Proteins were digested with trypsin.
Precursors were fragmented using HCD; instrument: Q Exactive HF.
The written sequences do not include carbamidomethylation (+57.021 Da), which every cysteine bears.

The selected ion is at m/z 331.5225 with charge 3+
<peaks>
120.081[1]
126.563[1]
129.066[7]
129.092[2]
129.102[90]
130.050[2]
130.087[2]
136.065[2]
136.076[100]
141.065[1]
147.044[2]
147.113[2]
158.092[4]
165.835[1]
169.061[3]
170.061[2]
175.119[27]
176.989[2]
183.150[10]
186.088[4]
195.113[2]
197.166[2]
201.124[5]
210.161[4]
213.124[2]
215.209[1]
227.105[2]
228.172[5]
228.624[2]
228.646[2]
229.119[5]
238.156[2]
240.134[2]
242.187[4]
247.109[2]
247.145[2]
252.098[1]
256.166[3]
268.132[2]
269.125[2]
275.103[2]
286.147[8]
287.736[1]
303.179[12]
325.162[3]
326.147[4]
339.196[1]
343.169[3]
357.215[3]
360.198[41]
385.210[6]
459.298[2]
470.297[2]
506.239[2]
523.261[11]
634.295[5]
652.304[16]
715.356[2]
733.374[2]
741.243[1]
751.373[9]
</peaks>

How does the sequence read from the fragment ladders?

From precursor m/z 331.5225 and charge 3+, the neutral mass comes to 991.546 Da.

y series, C-terminal residue first, counted from water plus a proton (19.018):
y1 175.119: +156.101 = R
y2 303.179: +128.060 = Q
y3 360.198: +57.019 = G
y4 523.261: +163.063 = Y
y5 652.304: +129.043 = E
y6 751.373: +99.069 = V
Delta (MH+ - last y): 241.18 = tentatively K + L/I, order unknown

b ladder, read from the N-terminal end, beginning with a proton (1.007):
b2 242.187: +241.180 = tentatively K + L/I, order unknown
b4 470.297: +228.110 = tentatively D + L/I, or E + V, or M + P, order unknown

Combined: <241.180>VEYGQR. These steps give only the mass of each gap.

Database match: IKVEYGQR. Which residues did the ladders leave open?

The gap of 241.180 is IK, calculated 241.179.
Its calculated mass is 991.545 Da, and the precursor gives 991.546.

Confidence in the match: firm, 99%
Annotation:
  175.119 y_1
  303.179 y_2
  360.198 y_3
  523.261 y_4
  652.304 y_5
  751.373 y_6
  242.187 b_2
  470.297 b_4
  158.092 y_1-NH3
  343.169 y_3-NH3
  506.239 y_4-NH3
  634.295 y_5-H2O
  186.088 int GQ
  201.124 int VE-CO
  228.172 int KV
  229.119 int VE
  357.215 int KVE
  136.076 imm. Y